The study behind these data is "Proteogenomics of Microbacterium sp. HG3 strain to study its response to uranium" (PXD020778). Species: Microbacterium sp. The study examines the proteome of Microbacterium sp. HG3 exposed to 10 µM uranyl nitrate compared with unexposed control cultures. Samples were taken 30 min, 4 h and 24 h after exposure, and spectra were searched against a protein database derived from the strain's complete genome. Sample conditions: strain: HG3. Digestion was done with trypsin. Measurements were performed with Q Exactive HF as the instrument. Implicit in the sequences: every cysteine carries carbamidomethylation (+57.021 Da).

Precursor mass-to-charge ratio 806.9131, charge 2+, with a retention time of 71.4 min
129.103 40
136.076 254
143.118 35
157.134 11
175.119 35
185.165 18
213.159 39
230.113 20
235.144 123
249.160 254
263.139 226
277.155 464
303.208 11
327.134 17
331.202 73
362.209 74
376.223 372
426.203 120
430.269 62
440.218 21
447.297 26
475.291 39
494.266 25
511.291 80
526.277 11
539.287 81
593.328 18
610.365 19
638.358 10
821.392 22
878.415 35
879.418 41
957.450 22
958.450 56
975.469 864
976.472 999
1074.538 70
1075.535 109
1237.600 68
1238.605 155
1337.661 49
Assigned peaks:
m/z 136.08: immonium Y
m/z 175.12: y1
m/z 185.17: internal-LV-CO
m/z 213.16: internal-LV
m/z 235.14: internal-VY-CO
m/z 249.16: a2
m/z 263.14: internal-VY
m/z 277.16: b2
m/z 362.21: internal-VYV
m/z 376.22: b3
m/z 475.29: internal-LVYV
m/z 511.29: a4
m/z 539.29: b4
m/z 638.36: b5
m/z 821.39: y8
m/z 878.42: y9
m/z 957.45: y10-H2O
m/z 958.45: y10-NH3
m/z 975.47: y10
m/z 976.47: y10 isotope
m/z 1074.54: y11
m/z 1237.60: y12
What it could be:
1. YLVYVPGGSMNGISR (99%)
Modified residues: none; Formula: C72H113N19O21S; Monoisotopic mass: 1611.8079 Da; Share of listed intensity explained: 83%; Bond coverage: 7 of 14; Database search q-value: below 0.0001; Residues whose order the peaks leave open: Y1-L2, G8-S14